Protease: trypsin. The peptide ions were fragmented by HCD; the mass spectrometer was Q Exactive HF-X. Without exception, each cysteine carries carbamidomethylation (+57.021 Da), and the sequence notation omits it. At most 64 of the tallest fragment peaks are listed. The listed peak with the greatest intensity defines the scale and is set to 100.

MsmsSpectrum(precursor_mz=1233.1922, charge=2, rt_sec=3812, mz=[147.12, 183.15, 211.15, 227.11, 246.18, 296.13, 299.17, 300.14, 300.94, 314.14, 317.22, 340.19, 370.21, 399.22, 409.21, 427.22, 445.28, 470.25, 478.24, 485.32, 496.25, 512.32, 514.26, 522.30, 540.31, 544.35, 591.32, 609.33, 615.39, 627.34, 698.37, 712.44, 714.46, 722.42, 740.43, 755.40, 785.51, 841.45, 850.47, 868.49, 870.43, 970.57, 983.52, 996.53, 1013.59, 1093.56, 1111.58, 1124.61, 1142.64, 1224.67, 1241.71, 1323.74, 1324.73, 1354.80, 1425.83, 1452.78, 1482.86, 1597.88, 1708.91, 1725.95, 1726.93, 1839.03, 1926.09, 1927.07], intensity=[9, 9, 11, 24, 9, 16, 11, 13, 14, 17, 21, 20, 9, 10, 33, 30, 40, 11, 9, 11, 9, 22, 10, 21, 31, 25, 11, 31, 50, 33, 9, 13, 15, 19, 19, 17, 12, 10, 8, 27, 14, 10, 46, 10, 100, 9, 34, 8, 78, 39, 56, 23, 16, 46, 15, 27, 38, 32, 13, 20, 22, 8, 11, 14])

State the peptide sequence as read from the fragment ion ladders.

Precursor (2+) at m/z 1233.1922: neutral mass 2464.370 Da.

y series (read from the C-terminus; start 19.018, water plus a proton):
y1 147.12: +128.10 = K
y2 246.18: +99.06 = V
y3 317.22: +71.04 = A
y4 445.28: +128.06 = Q
y5 544.35: +99.07 = V
y6 615.39: +71.04 = A
y7 714.46: +99.07 = V
y8 785.51: +71.05 = A
y10 1013.59: +228.08 = a gap that fits M + P, or N + N (order open)
y11 1142.64: +129.05 = E
y12 1241.71: +99.07 = V
y13 1354.80: +113.09 = L/I
y14 1425.83: +71.03 = A
y15 1482.86: +57.03 = G
y16 1597.88: +115.02 = D
y17 1725.95: +128.07 = Q
y18 1839.03: +113.08 = L/I
Remainder from the last y ion to MH+: 626.35 = a gap, left open

Start at 1.007 (a proton) and follow the b series from the N-terminus:
b2 211.15: +210.14 = a gap that fits L/I + P (order open)
b3 340.19: +129.04 = E
b4 427.22: +87.03 = S
b5 540.31: +113.09 = L/I
b6 627.34: +87.03 = S
b7 740.43: +113.09 = L/I
b8 868.49: +128.06 = Q
b9 983.52: +115.03 = D
b ion 1111.58: +128.06 = a gap that fits Q, or A + G (order open)
b ion 1224.67: +113.09 = L/I
b ion 1323.74: +99.07 = V
b ion 1452.78: +129.04 = E

Sequence with mass gaps: (210.14 Da)ESLSLQDGALVE(228.08 Da)AVAVQAVK. I and L are not distinguished.

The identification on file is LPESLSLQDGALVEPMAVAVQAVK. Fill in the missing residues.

210.14 Da is LP, whose residues add up to 210.137.
228.08 Da is PM, whose residues add up to 228.093.
Calculated mass 2464.325 Da; observed 2464.370 Da.

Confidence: high
Fragment ions:
mz,ion
147.12,y1
183.15,a2
211.15,b2
227.11,internal PE
246.18,y2
296.13,internal PES-H2O
299.17,internal AVQ
300.14,internal PMA
314.14,internal PES
317.22,y3
340.19,b3
370.21,internal AVQA
409.21,b4-H2O
427.22,b4
445.28,y4
470.25,internal PMAVA
512.32,a5
514.26,internal PESLS
522.30,b5-H2O
540.31,b5
544.35,y5
609.33,b6-H2O
615.39,y6
627.34,b6
714.46,y7
722.42,b7-H2O
740.43,b7
785.51,y8
868.49,b8
983.52,b9
1013.59,y10
1093.56,b11-H2O
1111.58,b11
1142.64,y11
1224.67,b12
1241.71,y12
1323.74,b13
1354.80,y13
1425.83,y14
1452.78,b14
1482.86,y15
1597.88,y16
1708.91,y17-NH3
1725.95,y17
1839.03,y18